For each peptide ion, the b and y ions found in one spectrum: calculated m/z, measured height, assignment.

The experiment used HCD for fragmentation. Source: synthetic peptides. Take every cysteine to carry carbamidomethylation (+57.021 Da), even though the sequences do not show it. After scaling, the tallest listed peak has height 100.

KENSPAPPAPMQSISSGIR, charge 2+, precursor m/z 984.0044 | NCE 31
175.119 <7.4> = y1, 258.145 <3.7> = b2, 345.224 <1.9> = y3, 372.188 <5.6> = b3, 432.257 <3.7> = y4
459.220 <14.8> = b4, 519.289 <5.6> = y5, 538.282 <3.7> = y10++, 556.273 <3.7> = b5, 622.327 <3.7> = y12++
627.310 <42.6> = b6, 632.373 <1.9> = y6, 670.853 <70.4> = y13++, 719.405 <3.7> = y7, 724.362 <7.4> = b7
754.898 <3.7> = y15++, 798.414 <1.9> = y16++, 847.463 <3.7> = y8, 855.436 <1.9> = y17++, 892.452 <11.1> = b9
978.504 <1.9> = y9, 1075.556 <35.2> = y10, 1146.594 <5.6> = y11, 1243.646 <24.1> = y12, 1340.699 <100.0> = y13
1411.736 <9.3> = y14, 1508.789 <37.0> = y15, 1595.821 <5.6> = y16, 1709.864 <3.7> = y17

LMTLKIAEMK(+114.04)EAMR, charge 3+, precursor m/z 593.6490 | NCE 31
175.119 <13.0> = y1, 245.132 <16.0> = b2, 306.159 <5.0> = y2, 346.180 <9.0> = b3, 374.692 <6.0> = y5++
377.197 <14.0> = y3, 440.212 <8.0> = y6++, 504.734 <2.0> = y7++, 506.239 <32.0> = y4, 540.252 <3.0> = y8++
587.359 <7.0> = b5, 596.794 <4.0> = y9++, 660.842 <40.0> = y10++, 717.384 <17.0> = y11++, 748.377 <18.0> = y5
767.908 <100.0> = y12++, 771.480 <3.0> = b7, 833.428 <45.0> = y13++, 879.418 <11.0> = y6, 900.522 <7.0> = b8
1008.460 <11.0> = y7, 1031.563 <4.0> = b9, 1079.497 <27.0> = y8, 1192.581 <15.0> = y9, 1320.676 <3.0> = y10

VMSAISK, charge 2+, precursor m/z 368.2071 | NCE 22
147.113 <2.0> = y1, 231.116 <15.0> = b2, 234.145 <13.0> = y2, 318.148 <1.0> = b3, 318.673 <2.0> = y6++
347.229 <5.0> = y3, 418.266 <4.0> = y4, 505.298 <100.0> = y5, 636.339 <51.0> = y6

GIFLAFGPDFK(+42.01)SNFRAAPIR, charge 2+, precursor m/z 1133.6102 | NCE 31
171.113 <2.0> = b2, 175.119 <16.0> = y1, 318.181 <22.0> = b3, 385.256 <7.0> = y3, 431.265 <6.0> = b4
456.293 <5.0> = y4, 502.302 <7.0> = b5, 527.330 <7.0> = y5, 649.371 <2.0> = b6, 674.878 <100.0> = y11++
780.918 <7.0> = y13++, 809.428 <10.0> = y14++, 882.963 <7.0> = y15++, 918.472 <9.0> = b9, 975.023 <7.0> = y17++
1048.557 <3.0> = y18++, 1348.748 <10.0> = y11, 1617.850 <2.0> = y14, 1881.965 <2.0> = b17

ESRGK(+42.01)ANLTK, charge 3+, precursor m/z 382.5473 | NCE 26
147.113 <65.0> = y1, 248.160 <100.0> = y2, 361.245 <71.0> = y3, 465.280 <26.0> = y8++, 475.287 <97.0> = y4
508.796 <66.0> = y9++, 546.325 <97.0> = y5, 600.310 <6.0> = b5